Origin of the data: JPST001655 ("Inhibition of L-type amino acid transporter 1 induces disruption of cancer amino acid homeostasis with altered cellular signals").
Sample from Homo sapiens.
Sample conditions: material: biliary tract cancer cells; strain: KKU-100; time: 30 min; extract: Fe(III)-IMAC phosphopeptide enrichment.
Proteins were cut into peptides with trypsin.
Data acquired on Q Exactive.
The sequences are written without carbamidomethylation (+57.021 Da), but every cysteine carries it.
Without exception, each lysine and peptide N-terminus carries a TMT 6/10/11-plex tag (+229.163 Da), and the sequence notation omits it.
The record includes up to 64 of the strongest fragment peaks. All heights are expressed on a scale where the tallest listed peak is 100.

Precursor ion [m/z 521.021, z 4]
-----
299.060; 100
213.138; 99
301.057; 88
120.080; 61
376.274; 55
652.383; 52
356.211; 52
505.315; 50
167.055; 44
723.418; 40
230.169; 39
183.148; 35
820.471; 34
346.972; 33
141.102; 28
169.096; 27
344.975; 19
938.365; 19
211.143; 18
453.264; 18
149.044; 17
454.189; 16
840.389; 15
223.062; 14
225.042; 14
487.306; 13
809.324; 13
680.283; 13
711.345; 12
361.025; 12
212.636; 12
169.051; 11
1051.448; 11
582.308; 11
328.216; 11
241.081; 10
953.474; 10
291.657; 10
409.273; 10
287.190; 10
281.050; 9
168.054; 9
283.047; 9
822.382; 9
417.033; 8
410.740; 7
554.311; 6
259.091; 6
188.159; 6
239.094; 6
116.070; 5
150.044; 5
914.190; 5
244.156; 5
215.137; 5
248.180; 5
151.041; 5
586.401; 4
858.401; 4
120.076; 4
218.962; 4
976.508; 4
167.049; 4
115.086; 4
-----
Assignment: GS(ph)PEEELPLPAFEK 99%
Formula: C86[13C]8H148N17[15N]2O31P
Share of listed intensity explained: 43%
Bond coverage: 11 of 13
Protein: Tight junction-associated protein 1 (TJAP1, Q5JTD0)
Location: 299-312
Observed mass: 2080.055 Da
Fragment assignments:
120.080,imm. F
230.169,whole tag
244.156,y2-H2O 2+
287.190,b1
356.211,b2-H3PO4
376.274,y1
410.740,y5 2+
453.264,b3-H3PO4
454.189,b2
487.306,y2-H2O
505.315,y2
582.308,b4-H3PO4
652.383,y3
680.283,b4
711.345,b5-H3PO4
723.418,y4
809.324,b5
820.471,y5
840.389,b6-H3PO4
938.365,b6
953.474,b7-H3PO4
1051.448,b7